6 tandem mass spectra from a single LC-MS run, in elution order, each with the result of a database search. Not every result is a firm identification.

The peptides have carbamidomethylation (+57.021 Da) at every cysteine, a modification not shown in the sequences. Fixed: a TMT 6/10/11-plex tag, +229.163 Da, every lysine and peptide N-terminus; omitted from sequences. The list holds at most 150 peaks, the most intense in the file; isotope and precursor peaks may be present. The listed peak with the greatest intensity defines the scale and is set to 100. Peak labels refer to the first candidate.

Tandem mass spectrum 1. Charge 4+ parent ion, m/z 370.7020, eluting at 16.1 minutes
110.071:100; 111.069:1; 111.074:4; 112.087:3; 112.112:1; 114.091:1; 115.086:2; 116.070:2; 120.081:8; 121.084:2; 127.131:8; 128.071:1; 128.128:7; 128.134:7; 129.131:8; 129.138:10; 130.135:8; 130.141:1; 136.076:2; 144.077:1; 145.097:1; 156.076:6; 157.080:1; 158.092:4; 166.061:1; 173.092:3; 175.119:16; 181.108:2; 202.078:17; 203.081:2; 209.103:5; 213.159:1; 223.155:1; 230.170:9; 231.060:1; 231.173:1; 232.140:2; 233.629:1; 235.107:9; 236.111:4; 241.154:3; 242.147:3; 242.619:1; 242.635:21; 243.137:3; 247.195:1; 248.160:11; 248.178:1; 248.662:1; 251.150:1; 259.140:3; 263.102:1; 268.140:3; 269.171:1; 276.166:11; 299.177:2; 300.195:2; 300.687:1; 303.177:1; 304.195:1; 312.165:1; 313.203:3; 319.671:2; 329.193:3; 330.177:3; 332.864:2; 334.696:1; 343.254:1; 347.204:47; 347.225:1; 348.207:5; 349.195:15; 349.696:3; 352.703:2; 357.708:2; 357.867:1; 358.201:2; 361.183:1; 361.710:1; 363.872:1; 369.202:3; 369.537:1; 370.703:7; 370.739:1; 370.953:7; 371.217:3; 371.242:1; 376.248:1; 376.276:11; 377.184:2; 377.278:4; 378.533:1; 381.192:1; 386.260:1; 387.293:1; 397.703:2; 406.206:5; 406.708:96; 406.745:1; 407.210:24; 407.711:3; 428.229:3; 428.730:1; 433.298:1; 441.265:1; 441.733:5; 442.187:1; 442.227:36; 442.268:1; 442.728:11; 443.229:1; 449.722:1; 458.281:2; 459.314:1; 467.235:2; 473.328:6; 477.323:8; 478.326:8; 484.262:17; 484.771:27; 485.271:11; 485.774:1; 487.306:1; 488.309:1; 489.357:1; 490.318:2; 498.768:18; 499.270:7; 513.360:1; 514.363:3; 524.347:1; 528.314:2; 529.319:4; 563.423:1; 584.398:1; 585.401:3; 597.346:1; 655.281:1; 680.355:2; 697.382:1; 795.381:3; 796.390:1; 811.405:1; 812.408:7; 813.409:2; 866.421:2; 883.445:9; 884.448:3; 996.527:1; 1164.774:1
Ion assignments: y1+ (175.119); y2+ (276.166); y3+ (347.204); y4+ (484.262); y4++ (242.635); y5+ (597.346); y5++ (299.177); y6++ (334.696); y8++ (449.722); b2++ (242.147); b4+ (697.382); b4++ (349.195); b5+ (812.408); b5++ (406.708); b6+ (883.445); b6++ (442.227); b7+ (996.527); b7++ (498.768); b8+++ (378.533); y1-NH3+ (158.092); y2-NH3+ (259.140); y3-H2O+ (329.193); y3-NH3+ (330.177); y4-NH3+ (467.235); y4-H2O++ (233.629); b4-NH3+ (680.355); b5-NH3+ (795.381); b5-H2O++ (397.703); b6-NH3+ (866.421); prec++++ (370.703); internal AT-CO (145.097); internal AT (173.092); internal HA-CO (181.108); internal HA (209.103); internal LH-CO (223.155); internal DD (231.060); internal LH (251.150); immonium H (110.071); immonium R-NH3 (112.087); whole tag (230.170); reporter ion (127.131); reporter ion (128.128); reporter ion (128.134); reporter ion (129.131); reporter ion (129.138); reporter ion (130.135); reporter ion (130.141); immonium H M+1 (111.074); whole tag M+1 (231.173); y4++ M+1 (243.137); y3+ M+1 (348.207); b4++ M+1 (349.696); prec++++ M+1 (370.953); b5++ M+1 (407.210); b5++ M+2 (407.711); b6++ M+1 (442.728); b6++ M+2 (443.229); b7++ M+1 (499.270); b5-NH3+ M+1 (796.390); b5+ M+1 (813.409); b6+ M+1 (884.448)
Potential peptides:
#1 D[Dehydrated]RVDDALHATR	85%
#2 something unlisted	15%

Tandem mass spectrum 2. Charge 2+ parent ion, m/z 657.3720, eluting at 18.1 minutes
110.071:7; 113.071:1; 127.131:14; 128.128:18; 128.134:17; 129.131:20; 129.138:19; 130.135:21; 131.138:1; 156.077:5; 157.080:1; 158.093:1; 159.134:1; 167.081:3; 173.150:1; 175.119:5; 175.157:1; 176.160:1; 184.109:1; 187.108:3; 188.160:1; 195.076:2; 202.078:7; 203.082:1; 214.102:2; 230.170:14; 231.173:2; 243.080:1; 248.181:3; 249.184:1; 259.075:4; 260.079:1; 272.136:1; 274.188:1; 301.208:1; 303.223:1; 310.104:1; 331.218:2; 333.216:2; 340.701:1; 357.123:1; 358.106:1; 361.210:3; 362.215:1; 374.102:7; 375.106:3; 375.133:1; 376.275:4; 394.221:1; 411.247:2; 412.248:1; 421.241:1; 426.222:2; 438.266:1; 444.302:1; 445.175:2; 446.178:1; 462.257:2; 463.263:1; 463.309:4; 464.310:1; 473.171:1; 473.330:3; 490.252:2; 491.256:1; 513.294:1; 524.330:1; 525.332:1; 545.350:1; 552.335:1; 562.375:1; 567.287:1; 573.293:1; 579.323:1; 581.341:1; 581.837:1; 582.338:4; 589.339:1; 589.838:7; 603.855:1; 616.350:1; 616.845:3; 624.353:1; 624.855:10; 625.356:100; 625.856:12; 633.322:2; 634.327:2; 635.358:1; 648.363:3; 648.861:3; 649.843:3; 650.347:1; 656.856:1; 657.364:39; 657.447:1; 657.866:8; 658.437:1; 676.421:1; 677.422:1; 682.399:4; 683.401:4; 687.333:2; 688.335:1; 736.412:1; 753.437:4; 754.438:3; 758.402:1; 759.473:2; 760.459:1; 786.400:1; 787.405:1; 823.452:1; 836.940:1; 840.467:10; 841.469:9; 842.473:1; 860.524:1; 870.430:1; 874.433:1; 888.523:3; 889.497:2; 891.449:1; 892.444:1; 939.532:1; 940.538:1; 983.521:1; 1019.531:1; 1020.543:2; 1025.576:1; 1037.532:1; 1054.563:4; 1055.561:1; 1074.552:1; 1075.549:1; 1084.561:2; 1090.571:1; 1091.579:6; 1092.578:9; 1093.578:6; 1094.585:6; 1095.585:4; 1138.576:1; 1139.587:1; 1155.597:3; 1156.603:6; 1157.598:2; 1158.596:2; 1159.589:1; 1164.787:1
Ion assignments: y1+ (175.119); y3+ (426.222); y7+ (870.430); y8+ (983.521); b1+ (331.218); b2+ (444.302); b3+ (545.350); b5+ (759.473); b6+ (888.523); b7+ (1025.576); b7++ (513.294); y1-NH3+ (158.093); y2-NH3+ (272.136); a1+ (303.223); a6+ (860.524); prec-H2O++ (648.363); prec-NH3++ (648.861); immonium H (110.071); whole tag (230.170); reporter ion (127.131); reporter ion (128.128); reporter ion (128.134); reporter ion (129.131); reporter ion (129.138); reporter ion (130.135); reporter ion (131.138); whole tag M+1 (231.173)
Potential peptides:
#1 TLTLTEHNR	40%
#2 something unlisted	60%

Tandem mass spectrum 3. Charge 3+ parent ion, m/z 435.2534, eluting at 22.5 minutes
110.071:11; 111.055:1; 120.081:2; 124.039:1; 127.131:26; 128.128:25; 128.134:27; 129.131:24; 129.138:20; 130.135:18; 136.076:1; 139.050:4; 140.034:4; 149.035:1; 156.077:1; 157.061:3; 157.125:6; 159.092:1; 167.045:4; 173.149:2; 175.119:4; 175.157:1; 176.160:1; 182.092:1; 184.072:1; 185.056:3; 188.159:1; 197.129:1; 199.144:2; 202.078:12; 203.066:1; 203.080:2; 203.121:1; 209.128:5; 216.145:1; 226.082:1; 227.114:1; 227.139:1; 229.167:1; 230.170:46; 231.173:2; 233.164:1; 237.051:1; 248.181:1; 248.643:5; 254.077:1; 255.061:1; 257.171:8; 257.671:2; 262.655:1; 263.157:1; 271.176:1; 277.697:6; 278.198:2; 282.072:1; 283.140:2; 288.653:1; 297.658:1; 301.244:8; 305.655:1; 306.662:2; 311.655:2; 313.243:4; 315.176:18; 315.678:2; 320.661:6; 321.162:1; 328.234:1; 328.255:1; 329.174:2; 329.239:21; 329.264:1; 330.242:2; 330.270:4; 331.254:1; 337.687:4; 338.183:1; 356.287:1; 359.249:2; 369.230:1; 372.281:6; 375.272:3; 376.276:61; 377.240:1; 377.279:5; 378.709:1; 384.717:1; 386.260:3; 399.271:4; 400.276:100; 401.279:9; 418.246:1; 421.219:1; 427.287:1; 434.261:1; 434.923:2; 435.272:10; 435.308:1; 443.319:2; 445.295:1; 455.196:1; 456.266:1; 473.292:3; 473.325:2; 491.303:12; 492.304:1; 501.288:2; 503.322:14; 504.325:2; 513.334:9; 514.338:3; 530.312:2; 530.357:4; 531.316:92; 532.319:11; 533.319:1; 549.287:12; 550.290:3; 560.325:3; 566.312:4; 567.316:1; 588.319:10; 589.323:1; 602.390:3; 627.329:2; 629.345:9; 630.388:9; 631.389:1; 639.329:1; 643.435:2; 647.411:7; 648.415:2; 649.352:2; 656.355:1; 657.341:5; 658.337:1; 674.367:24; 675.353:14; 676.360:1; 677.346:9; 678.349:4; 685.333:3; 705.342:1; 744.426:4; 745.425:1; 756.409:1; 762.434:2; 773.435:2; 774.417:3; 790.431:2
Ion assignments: y1+ (376.276); y2+ (491.303); y3+ (560.325); y4+ (674.367); y4++ (337.687); y5+ (773.435); b1+ (329.239); b2+ (400.276); b3+ (531.316); b4+ (630.388); b5+ (744.426); y1-NH3+ (359.249); y2-H2O+ (473.292); y4-H2O+ (656.355); y4-NH3+ (657.341); y4-NH3++ (329.174); y5-NH3+ (756.409); y5-NH3++ (378.709); a1+ (301.244); a2+ (372.281); a3+ (503.322); a4+ (602.390); internal NS[Dehydrated]-CO (156.077); internal S[Dehydrated]D-CO (157.061); internal S[Dehydrated]D-H2O (167.045); internal NS[Dehydrated] (184.072); internal S[Dehydrated]D (185.056); internal VNS[Dehydrated] (283.140); whole tag (230.170); reporter ion (127.131); reporter ion (128.128); reporter ion (128.134); reporter ion (129.131); reporter ion (129.138); reporter ion (130.135); whole tag M+1 (231.173); b1+ M+1 (330.242); y1+ M+1 (377.279); b2+ M+1 (401.279); y2+ M+1 (492.304); a3+ M+1 (504.325); b3+ M+1 (532.319); b3+ M+2 (533.319); b4+ M+1 (631.389); b5+ M+1 (745.425)
Potential peptides:
#1 VAMVNS[Dehydrated]DK	90%
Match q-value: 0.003

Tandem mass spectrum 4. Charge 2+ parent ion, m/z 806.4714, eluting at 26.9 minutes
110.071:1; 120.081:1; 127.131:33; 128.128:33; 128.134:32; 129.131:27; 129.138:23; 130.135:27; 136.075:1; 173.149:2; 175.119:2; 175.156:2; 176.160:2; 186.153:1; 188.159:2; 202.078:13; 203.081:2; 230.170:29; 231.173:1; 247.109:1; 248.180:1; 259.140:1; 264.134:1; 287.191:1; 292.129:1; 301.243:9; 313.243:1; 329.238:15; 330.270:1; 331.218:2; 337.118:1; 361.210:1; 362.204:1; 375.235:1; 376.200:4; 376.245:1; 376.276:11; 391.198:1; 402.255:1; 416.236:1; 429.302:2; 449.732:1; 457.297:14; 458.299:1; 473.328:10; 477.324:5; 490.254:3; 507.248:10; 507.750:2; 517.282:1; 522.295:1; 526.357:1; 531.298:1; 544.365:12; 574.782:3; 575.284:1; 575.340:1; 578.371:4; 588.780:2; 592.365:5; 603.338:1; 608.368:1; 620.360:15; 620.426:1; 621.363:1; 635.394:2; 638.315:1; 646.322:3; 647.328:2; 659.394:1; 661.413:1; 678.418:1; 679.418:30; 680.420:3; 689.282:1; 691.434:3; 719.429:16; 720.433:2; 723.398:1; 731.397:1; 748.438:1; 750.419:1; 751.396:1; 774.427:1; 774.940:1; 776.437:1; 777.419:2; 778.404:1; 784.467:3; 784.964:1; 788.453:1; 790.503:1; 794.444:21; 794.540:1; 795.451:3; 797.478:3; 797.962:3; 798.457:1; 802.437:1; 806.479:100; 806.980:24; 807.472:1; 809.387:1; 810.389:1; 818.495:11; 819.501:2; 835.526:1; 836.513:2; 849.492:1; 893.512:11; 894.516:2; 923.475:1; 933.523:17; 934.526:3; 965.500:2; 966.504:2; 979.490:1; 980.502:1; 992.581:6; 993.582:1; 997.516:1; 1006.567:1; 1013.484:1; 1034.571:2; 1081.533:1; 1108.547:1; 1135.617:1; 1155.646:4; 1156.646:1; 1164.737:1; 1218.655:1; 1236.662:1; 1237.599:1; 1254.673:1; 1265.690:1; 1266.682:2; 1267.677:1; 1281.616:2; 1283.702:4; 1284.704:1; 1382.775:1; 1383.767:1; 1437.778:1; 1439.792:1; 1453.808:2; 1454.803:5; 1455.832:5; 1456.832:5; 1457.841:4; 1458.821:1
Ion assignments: y1+ (376.276); y2+ (477.324); y3+ (578.371); y4+ (679.418); y5+ (794.444); y6+ (893.512); y7+ (992.581); y8+ (1155.646); y9+ (1283.702); b1+ (329.238); b2+ (457.297); b3+ (620.360); b4+ (719.429); b5+ (818.495); b6+ (933.523); b7+ (1034.571); b8+ (1135.617); b9+ (1236.662); y4-H2O+ (661.413); y5-H2O+ (776.437); y5-NH3+ (777.419); y9-H2O+ (1265.690); y9-NH3+ (1266.682); b3-NH3+ (603.338); b9-H2O+ (1218.655); a1+ (301.243); a2+ (429.302); a3+ (592.365); a4+ (691.434); a5+ (790.503); prec-NH3++ (797.962); internal QY-CO (264.134); internal QY (292.129); internal QYV (391.198); immonium Y (136.075); whole tag (230.170); reporter ion (127.131); reporter ion (128.128); reporter ion (128.134); reporter ion (129.131); reporter ion (129.138); reporter ion (130.135); whole tag M+1 (231.173); b2+ M+1 (458.299); b3+ M+1 (621.363); y4+ M+1 (680.420); b4+ M+1 (720.433); y5+ M+1 (795.451); prec-NH3++ M+1 (798.457); b5+ M+1 (819.501); y6+ M+1 (894.516); b6+ M+1 (934.526); y7+ M+1 (993.582); y8+ M+1 (1156.646); y9-NH3+ M+1 (1267.677); y9+ M+1 (1284.704)
Potential peptides:
#1 VQYVVN[Deamidated]TTTK	99%
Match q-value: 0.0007

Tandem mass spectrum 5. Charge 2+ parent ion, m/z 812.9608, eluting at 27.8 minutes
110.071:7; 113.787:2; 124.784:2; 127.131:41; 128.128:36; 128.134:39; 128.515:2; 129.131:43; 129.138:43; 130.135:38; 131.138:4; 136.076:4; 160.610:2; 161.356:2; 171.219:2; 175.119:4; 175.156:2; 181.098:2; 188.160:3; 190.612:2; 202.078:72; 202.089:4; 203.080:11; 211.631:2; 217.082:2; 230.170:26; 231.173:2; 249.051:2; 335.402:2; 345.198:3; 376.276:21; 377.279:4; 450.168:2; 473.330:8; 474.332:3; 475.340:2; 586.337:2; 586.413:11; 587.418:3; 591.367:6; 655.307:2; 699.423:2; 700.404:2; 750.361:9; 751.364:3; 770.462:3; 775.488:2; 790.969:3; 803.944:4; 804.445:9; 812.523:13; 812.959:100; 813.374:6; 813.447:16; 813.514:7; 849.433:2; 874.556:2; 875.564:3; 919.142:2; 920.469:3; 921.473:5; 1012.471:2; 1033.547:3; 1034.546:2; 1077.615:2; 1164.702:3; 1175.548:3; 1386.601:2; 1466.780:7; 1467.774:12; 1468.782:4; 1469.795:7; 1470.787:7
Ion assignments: y1+ (376.276); y3+ (591.367); y5+ (775.488); y6+ (874.556); b5+ (750.361); b6+ (849.433); b7+ (920.469); b8+ (1033.547); prec-NH3++ (803.944); whole tag (230.170); reporter ion (127.131); reporter ion (128.128); reporter ion (128.134); reporter ion (129.131); reporter ion (129.138); reporter ion (130.135); reporter ion (131.138); whole tag M+1 (231.173); y1+ M+1 (377.279); b5+ M+1 (751.364); prec-NH3++ M+1 (804.445); y6+ M+1 (875.564); b7+ M+1 (921.473); b8+ M+1 (1034.546)
Potential peptides:
#1 GFNSDVAISQK picked at isotope +1	99%
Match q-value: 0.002

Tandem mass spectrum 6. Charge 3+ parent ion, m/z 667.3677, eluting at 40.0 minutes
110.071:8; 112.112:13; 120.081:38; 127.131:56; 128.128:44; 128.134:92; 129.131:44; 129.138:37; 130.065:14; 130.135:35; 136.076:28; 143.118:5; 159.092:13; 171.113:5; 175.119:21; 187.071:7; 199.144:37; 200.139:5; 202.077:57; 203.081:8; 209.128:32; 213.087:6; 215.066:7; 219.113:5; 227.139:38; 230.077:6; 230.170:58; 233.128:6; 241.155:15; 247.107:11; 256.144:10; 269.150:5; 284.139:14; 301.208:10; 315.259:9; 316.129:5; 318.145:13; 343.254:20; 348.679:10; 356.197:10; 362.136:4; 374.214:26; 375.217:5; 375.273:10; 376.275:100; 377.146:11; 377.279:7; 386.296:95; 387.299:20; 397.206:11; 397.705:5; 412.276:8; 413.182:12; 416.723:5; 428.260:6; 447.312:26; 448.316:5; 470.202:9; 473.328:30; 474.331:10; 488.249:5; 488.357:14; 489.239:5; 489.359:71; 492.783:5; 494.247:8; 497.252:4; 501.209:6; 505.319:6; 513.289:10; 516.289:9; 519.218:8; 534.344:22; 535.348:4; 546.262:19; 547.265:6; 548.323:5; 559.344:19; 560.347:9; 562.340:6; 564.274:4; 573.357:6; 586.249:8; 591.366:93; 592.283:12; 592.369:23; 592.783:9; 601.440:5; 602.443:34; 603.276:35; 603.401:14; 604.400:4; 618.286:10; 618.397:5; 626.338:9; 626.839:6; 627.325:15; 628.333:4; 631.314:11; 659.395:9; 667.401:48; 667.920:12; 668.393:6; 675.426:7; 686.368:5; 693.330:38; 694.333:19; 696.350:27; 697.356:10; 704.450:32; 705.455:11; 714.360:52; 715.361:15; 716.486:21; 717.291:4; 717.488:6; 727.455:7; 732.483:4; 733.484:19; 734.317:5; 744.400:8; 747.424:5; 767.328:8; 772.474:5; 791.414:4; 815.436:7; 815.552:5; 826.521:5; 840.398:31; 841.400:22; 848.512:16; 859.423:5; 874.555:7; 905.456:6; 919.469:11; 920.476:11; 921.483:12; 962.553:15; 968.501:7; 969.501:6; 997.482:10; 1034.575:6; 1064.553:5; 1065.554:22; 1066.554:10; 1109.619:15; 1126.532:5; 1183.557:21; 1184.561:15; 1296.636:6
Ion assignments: y1+ (376.275); y2+ (447.312); y3+ (534.344); y4+ (591.366); y5+ (704.450); y7+ (874.555); y12++ (744.400); b1+ (301.208); b3+ (513.289); b4+ (627.325); b5+ (714.360); b7+ (997.482); b8+ (1126.532); b9+ (1183.557); b10+ (1296.636); y4-H2O+ (573.357); b5-H2O+ (696.350); a5+ (686.368); a7+ (969.501); internal PWE (413.182); internal PWEG (470.202); immonium W (159.092); whole tag (230.170); reporter ion (127.131); reporter ion (128.128); reporter ion (128.134); reporter ion (129.131); reporter ion (129.138); reporter ion (130.135); y1+ M+1 (377.279); y2+ M+1 (448.316); y3+ M+1 (535.348); y4+ M+1 (592.369); b4+ M+1 (628.333); b5-H2O+ M+1 (697.356); y5+ M+1 (705.455); b5+ M+1 (715.361); b9+ M+1 (1184.561)
Potential peptides:
#1 APDNSPWEGLLGSAK	99%
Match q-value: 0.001

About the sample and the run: This one is from Chryseobacterium sp. P567. A doxycycline-degrading bacterium, Chryseobacterium sp. WX1, was studied to understand the molecular basis of doxycycline degradation. Cells were grown in triplicate in degradation medium with or without doxycycline (50 mg/L) for 24 h, and proteomes were compared by TMT-labelled quantitative proteomics, with the pooled TMT sample fractionated into 14 runs. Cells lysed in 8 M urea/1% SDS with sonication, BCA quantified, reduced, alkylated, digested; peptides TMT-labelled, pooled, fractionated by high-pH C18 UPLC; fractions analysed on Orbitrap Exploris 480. The digestion used trypsin. Measured on Orbitrap Exploris 480 (HCD).